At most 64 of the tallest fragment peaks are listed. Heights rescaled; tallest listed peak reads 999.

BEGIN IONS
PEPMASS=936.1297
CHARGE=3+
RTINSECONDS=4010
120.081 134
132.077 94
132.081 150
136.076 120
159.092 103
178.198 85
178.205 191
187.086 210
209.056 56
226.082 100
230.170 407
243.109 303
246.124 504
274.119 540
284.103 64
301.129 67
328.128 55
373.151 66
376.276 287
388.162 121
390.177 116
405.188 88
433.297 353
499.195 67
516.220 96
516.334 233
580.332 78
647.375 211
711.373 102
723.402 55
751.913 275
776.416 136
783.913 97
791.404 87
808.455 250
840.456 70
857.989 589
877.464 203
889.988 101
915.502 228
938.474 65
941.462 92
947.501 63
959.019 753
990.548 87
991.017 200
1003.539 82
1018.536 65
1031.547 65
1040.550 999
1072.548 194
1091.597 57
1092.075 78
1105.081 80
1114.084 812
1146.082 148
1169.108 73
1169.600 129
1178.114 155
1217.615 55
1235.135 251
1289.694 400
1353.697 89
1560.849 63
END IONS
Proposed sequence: SWNQFYSDVLGRPTTLTEMM[Oxidation]GK[TMT6plex]
Probability: 0.95
Precursor mass error: +0.1 ppm; Intensity explained: 77%; Bond coverage: 15 of 21; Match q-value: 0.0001; Protein's organism: Mus musculus; Precursor neutral mass: 2805.367 Da
Peak identities: 376.276 = y1, 433.297 = y2, 580.332 = y3, 711.373 = y4, 941.462 = y6, 1353.697 = y10, 783.913 = y12^2+, 840.456 = y13^2+, 889.988 = y14^2+, 947.501 = y15^2+, 991.017 = y16^2+, 1072.548 = y17^2+, 1146.082 = y18^2+, 274.119 = b2, 388.162 = b3, 516.220 = b4, 516.334 = y3-CH4SO, 647.375 = y4-CH4SO, 776.416 = y5-CH4SO, 877.464 = y6-CH4SO, 990.548 = y7-CH4SO, 1091.597 = y8-CH4SO, 1289.694 = y10-CH4SO, 751.913 = y12-CH4SO^2+, 808.455 = y13-CH4SO^2+, 857.989 = y14-CH4SO^2+, 915.502 = y15-CH4SO^2+, 959.019 = y16-CH4SO^2+, 1040.550 = y17-CH4SO^2+, 1114.084 = y18-CH4SO^2+, 499.195 = b4-NH3, 246.124 = a2, 390.177 = int. NQF, 120.081 = imm F, 136.076 = imm Y, 159.092 = imm W, 230.170 = whole tag

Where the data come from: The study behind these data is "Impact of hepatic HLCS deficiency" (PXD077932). The sample is from Mus musculus. Experimental condition: run type: fraction series; material: liver; genotype: Hlcs floxed; time: 24 h fasted; tmt mix: eGFP-injected control and iCre-injected Hlcs liver knockout; fraction: 10. Enzyme used for proteolysis: trypsin. Which instrument and fragmentation? Orbitrap Fusion Lumos and HCD.